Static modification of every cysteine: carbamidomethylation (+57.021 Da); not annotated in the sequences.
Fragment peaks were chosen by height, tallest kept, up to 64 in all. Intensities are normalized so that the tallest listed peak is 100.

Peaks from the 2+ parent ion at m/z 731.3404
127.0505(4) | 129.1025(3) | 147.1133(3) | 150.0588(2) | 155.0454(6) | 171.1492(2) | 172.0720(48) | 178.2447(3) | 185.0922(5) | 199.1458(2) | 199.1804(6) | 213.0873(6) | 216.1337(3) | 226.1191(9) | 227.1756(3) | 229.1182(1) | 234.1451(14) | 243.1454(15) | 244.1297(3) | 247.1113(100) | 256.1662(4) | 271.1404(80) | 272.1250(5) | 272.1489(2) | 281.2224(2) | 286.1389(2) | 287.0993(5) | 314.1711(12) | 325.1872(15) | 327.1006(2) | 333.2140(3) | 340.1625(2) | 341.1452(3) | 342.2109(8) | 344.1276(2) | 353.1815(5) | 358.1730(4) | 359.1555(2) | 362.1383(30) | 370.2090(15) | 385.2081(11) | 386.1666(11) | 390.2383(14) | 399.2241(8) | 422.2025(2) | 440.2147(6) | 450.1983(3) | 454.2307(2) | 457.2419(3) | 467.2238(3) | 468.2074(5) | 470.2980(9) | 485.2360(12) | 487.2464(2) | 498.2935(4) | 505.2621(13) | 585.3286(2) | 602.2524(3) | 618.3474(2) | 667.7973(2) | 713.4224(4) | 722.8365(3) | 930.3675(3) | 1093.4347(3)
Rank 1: AAIIYSN(+0.98)SDEYSK 40%
Measured neutral mass: 1460.666 Da
Fragment assignments:
- y1, 147.1133
- y2, 234.1451
- y8, 930.3675
- y9, 1093.4347
- b3, 256.1662
- y1-H2O, 129.1025
- y2-H2O, 216.1337
- p-NH3²⁺, 722.8365

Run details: Source organism: Moorella thermoacetica ATCC 39073. The sample: strain: ATCC 39073. Digestion of the proteins employed trypsin. Run on Orbitrap Fusion Lumos, fragmented with HCD.